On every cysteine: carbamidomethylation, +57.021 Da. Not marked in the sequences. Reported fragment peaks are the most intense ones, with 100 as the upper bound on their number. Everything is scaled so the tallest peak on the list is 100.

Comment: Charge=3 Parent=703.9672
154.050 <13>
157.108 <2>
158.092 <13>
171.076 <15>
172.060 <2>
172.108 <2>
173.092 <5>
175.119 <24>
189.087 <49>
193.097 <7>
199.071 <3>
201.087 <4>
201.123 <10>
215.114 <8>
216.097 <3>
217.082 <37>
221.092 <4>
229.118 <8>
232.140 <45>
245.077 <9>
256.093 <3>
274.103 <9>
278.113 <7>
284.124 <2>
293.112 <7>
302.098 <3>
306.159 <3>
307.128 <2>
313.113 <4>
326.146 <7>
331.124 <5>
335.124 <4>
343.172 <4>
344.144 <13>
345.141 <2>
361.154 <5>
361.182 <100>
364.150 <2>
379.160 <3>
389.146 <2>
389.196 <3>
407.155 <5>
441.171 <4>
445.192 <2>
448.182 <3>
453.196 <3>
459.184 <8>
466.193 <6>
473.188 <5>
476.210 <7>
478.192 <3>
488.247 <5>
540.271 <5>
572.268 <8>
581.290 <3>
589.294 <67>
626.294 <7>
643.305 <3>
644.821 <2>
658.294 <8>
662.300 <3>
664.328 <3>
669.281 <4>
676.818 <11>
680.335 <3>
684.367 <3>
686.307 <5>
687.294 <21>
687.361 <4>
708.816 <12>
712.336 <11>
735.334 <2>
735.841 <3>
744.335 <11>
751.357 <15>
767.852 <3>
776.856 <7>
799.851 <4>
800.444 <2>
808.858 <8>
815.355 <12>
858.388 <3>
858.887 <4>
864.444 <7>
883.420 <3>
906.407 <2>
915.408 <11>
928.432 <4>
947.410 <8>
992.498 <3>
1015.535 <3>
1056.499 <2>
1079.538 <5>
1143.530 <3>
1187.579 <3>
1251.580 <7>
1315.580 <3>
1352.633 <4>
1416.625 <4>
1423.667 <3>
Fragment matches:
* 157.108 = y1-18
* 158.092 = y1-17
* 175.119 = y1
* 189.087 = a2
* 199.071 = b2-18
* 217.082 = b2
* 256.093 = b3-18
* 274.103 = b3
* 278.113 = int(GGY)
* 306.159 = y2
* 313.113 = b4-18
* 331.124 = b4
* 345.141 = int(ATGD)
* 364.150 = int(YEA)
* 389.196 = y3-64
* 407.155 = int(EGGY)
* 453.196 = y3
* 540.271 = y9-64(2+)
* 572.268 = y9(2+)
* 581.290 = y4
* 626.294 = y11-64(2+)
* 658.294 = y11(2+)
* 664.328 = y5-64
* 676.818 = y12-64(2+)
* 708.816 = y12(2+)
* 712.336 = y13-64(2+)
* 735.334 = y13-18(2+)
* 735.841 = y13-18(2+) iso1
* 744.335 = y13(2+)
* 751.357 = y6-64
* 776.856 = y14-64(2+)
* 799.851 = y14-18(2+)
* 808.858 = y14(2+)
* 815.355 = y6
* 864.444 = y7-64
* 915.408 = y17-64(2+)
* 928.432 = y7
* 947.410 = y17(2+)
* 992.498 = y8-64
* 1056.499 = y8
* 1079.538 = y9-64
* 1143.530 = y9
* 1251.580 = y11-64
* 1315.580 = y11
* 1352.633 = y12-64
* 1416.625 = y12
* 1423.667 = y13-64
Rank 1: SEGGYEATGDSQISM[+15.9949]KM[+15.9949]MR 0.90; else SEGGYEATGDSQISM[+15.9949]KMM[+15.9949]R 0.10
Elemental formula: C83H136N24O34S3
Precursor error: -0.7 ppm
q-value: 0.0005

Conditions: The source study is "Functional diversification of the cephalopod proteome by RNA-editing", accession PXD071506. Species in the dataset: Homo sapiens and Doryteuthis pealeii. Digestion was done with trypsin. Note that the data were acquired on Orbitrap Exploris 480 with HCD fragmentation.